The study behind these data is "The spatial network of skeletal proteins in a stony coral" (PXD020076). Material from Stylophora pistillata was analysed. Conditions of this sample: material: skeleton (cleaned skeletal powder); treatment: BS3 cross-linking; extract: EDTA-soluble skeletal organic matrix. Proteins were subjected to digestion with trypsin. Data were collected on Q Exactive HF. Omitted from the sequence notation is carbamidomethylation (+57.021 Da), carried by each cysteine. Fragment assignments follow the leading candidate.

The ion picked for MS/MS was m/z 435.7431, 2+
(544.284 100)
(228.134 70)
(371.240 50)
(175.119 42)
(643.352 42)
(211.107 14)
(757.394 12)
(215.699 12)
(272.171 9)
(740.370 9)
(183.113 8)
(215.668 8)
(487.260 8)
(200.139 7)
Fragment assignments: 175.119 = y1 | 272.171 = y2 | 487.260 = y4 | 544.284 = y5 | 643.352 = y6 | 757.394 = y7 | 228.134 = b2 | 740.370 = y7-NH3 | 211.107 = b2-NH3 | 200.139 = a2
Candidate sequences:
#1 LNVGTNPR [confident]
PTMs: none | Elemental formula: C36H63N13O12 | Calculated monoisotopic mass: 869.4719 Da | Error: -0.3 ppm | Matched intensity: 80% | Cleavages seen: 6 of 7 | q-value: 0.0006 | Observed mass: 869.472 Da